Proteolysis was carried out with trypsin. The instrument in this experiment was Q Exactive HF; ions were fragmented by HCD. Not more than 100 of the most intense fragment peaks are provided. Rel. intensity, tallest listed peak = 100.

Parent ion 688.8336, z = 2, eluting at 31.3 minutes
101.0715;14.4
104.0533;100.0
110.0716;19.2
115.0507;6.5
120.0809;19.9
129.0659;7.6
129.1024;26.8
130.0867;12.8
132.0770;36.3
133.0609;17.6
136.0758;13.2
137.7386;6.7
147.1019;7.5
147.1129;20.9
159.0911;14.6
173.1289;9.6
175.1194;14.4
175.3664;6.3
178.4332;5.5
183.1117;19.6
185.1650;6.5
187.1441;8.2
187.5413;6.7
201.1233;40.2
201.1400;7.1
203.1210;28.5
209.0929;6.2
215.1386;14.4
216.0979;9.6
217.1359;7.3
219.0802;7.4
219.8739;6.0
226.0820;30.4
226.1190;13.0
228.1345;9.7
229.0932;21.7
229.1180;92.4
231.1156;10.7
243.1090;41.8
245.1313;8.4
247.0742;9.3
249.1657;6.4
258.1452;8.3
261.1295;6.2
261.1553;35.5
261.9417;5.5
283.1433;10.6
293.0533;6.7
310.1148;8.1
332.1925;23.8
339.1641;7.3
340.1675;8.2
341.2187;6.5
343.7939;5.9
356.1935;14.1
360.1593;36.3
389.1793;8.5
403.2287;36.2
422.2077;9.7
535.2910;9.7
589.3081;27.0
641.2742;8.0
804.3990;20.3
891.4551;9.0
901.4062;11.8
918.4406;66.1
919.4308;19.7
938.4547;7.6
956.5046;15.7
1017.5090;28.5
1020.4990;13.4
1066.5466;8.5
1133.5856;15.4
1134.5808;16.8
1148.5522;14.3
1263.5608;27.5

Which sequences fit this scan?
IDMVNNTWAANK - very high, 99%

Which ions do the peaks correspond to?
104.0533 = imm. M; 129.1024 = y1-H2O; 130.0867 = y1-NH3; 147.1129 = y1; 159.0911 = imm. W; 201.1233 = a2; 203.1210 = int. MV-CO; 216.0979 = int. NT; 219.0802 = int. DM-CO; 229.0932 = int. NN; 229.1180 = b2; 231.1156 = int. MV; 247.0742 = int. DM; 261.1553 = y2; 332.1925 = y3; 360.1593 = b3; 403.2287 = y4; 589.3081 = y5; 804.3990 = y7; 918.4406 = y8; 1017.5090 = y9; 1148.5522 = y10

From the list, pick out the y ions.
y1, y2, y3, y4, y5, y7, y8, y9 and y10.

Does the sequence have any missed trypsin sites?
No site was missed.

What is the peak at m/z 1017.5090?
The ion observed at m/z 1017.5090 is y9. It represents the last 9 residues (VNNTWAANK), charge 1+.